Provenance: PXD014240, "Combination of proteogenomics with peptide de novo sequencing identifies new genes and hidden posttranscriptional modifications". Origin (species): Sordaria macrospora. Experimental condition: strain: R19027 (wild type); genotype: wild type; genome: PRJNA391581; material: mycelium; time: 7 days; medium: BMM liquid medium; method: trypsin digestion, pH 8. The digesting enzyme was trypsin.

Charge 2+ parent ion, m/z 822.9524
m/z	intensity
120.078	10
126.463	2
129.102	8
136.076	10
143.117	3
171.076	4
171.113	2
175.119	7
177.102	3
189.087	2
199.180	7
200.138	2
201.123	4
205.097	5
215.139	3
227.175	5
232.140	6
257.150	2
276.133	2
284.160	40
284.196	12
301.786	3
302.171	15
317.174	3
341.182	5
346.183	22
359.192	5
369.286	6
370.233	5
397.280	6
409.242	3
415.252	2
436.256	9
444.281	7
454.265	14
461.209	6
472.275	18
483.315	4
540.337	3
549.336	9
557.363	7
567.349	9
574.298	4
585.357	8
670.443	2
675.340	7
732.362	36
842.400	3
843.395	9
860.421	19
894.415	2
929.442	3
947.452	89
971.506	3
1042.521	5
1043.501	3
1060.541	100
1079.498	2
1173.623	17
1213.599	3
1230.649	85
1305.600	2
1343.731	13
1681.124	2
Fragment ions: 175.119 = y1 +R, 232.140 = y2 +G, 346.183 = y3 +N, 461.209 = y4 +D, 574.298 = y5 +L, 675.340 = y6 +T, 732.362 = y7 +G, 860.421 = y8 +Q, 947.452 = y9 +S, 1060.541 = y10 +L, 1173.623 = y11 +I, 1230.649 = y12 +G, 1343.731 = y13 +L, 189.087 = b2 +ST, 302.171 = b3 +L, 415.252 = b4 +L, 472.275 = b5 +G, 585.357 = b6 +I, 843.395 = y8-NH3, 929.442 = y9-H2O, 1042.521 = y10-H2O, 1043.501 = y10-NH3, 171.076 = b2-H2O, 284.160 = b3-H2O, 454.265 = b5-H2O, 567.349 = b6-H2O, 444.281 = a5, 557.363 = a6, 143.117 = int LG-CO, 171.113 = int LG, 199.180 = int LL-CO, 201.123 = int LS, 215.139 = int TL, 227.175 = int LL, 284.196 = int LLG, 397.280 = int LLGI
Call: STLLGILSQGTLDNGR
Estimated confidence: 99%
Monoisotopic mass: 1643.8842 Da
Precursor error: +3.6 ppm
Taxon: Sordaria macrospora
Order not fixed by the main ion series: S1-T2